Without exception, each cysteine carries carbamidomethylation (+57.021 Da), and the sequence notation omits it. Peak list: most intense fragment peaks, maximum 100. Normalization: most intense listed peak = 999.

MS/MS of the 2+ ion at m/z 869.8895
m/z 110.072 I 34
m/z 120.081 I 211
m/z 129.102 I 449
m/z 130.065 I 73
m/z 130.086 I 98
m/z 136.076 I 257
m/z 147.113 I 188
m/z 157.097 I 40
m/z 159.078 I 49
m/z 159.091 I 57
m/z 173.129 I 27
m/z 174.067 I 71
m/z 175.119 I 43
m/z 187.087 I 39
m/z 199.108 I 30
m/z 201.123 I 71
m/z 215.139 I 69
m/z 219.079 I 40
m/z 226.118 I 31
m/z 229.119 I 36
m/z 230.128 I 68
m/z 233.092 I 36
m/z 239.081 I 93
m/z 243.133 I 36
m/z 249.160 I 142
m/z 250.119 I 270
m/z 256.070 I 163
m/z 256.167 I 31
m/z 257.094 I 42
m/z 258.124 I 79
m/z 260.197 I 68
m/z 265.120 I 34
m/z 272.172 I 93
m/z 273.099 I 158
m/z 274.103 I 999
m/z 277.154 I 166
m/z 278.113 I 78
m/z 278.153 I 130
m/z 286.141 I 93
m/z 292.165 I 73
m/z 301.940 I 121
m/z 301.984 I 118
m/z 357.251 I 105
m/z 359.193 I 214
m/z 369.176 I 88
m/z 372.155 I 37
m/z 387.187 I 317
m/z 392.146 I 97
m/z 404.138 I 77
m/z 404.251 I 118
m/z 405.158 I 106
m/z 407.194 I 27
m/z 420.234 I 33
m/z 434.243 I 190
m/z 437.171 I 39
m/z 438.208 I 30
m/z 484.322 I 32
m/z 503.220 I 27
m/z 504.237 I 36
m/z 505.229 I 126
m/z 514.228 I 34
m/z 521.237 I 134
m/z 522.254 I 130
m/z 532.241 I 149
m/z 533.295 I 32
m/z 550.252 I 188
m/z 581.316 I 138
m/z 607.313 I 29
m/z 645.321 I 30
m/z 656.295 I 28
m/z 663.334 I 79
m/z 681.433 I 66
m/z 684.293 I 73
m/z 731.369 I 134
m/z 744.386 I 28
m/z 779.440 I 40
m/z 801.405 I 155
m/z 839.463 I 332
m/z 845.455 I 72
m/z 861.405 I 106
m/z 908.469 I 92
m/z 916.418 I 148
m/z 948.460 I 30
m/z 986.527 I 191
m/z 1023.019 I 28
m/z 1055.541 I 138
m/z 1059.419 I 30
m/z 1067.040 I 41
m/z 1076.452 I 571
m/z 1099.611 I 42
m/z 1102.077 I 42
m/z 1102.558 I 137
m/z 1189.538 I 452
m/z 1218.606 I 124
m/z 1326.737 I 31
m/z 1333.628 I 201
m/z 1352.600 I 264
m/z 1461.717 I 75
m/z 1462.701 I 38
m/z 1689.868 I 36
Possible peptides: {"TGDLYICDGYFGVMK": 0.90}
Modifications: only the fixed ones; Mass error: -5.6 ppm; Matched intensity: 53%; Bond coverage: 11 of 14; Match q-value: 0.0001
Fragment matches: immonium F = 120.08, y1-H2O = 129.10, y1-NH3 = 130.09, immonium Y = 136.08, y1 = 147.11, int GV = 157.10, b2 = 159.08, int DL-CO = 201.12, int DL = 229.12, int LY-CO = 249.16, b3 = 274.10, int LY = 277.15, y2 = 278.15, int GDL = 286.14, a4 = 359.19, b4-H2O = 369.18, b4 = 387.19, y4 = 434.24, a5 = 522.25, b5-H2O = 532.24, b5 = 550.25, y5 = 581.32, b6-H2O = 645.32, b6 = 663.33, y7 = 801.41, y8 = 916.42, y9-NH3 = 1059.42, y9 = 1076.45, y10 = 1189.54, y11 = 1352.60

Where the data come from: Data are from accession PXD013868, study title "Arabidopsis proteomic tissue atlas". The sample material stems from Arabidopsis thaliana. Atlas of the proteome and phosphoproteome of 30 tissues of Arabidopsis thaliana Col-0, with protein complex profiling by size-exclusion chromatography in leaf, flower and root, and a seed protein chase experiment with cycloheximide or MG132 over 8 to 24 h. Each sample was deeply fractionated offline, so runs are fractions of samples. Sample details: strain: Columbia-0; genotype: wild type. Enzyme used for proteolysis: trypsin. Tandem mass spectra were obtained on Q Exactive HF by means of HCD fragmentation.